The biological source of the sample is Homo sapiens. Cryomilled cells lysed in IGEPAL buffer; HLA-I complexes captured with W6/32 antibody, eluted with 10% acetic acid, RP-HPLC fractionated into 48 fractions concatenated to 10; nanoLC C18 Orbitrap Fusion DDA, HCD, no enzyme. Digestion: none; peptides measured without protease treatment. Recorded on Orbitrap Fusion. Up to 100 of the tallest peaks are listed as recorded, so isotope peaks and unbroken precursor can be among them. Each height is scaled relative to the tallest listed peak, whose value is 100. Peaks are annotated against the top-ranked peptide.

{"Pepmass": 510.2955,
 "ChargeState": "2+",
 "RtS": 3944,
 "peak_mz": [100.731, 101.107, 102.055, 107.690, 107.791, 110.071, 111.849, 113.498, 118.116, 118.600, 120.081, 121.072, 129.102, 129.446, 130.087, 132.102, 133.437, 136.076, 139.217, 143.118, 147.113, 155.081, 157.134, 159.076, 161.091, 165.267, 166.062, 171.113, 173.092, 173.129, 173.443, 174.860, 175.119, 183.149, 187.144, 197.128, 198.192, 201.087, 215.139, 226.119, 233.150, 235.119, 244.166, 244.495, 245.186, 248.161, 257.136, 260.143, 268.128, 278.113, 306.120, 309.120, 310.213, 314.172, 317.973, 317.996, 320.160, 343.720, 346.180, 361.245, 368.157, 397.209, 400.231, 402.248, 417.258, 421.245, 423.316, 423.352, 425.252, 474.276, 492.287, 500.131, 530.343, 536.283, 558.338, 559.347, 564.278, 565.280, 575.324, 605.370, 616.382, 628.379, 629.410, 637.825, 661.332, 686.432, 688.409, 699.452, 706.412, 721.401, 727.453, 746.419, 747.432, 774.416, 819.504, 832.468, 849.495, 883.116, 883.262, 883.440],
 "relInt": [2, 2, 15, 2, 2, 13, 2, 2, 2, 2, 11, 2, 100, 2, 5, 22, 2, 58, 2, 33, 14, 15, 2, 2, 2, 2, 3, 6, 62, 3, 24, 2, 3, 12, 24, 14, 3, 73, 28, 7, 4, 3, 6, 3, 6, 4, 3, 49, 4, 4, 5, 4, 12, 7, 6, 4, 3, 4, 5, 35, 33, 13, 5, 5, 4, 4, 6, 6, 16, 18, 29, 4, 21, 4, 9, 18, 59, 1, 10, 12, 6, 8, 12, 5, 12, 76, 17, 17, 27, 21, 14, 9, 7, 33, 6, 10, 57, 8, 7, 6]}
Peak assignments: 132.10 y1 +L | 233.15 y2 +T | 361.25 y3 +K | 492.29 y4 +M | 605.37 y5 +I | 706.41 y6 +T | 819.50 y7 +L | 201.09 b2 +AE | 314.17 b3 +L | 215.14 y2-H2O | 474.28 y4-H2O | 688.41 y6-H2O | 397.21 b4-H2O | 173.09 a2 | 346.18 int(TIM) | 101.11 Imm-K | 102.06 Imm-E
Best hit: AELTIMKTL
Probability: 0.99
Next best: none
Modifications: none
Elemental formula: C45H82N10O14S
Explained intensity: 27%
Backbone bonds with an ion: 7 of 8
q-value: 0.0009
Protein match: CLIP-associating protein 1 (CLASP1, Q7Z460)
Residues: 1385-1393
Order not shown by the fragments: A1-E2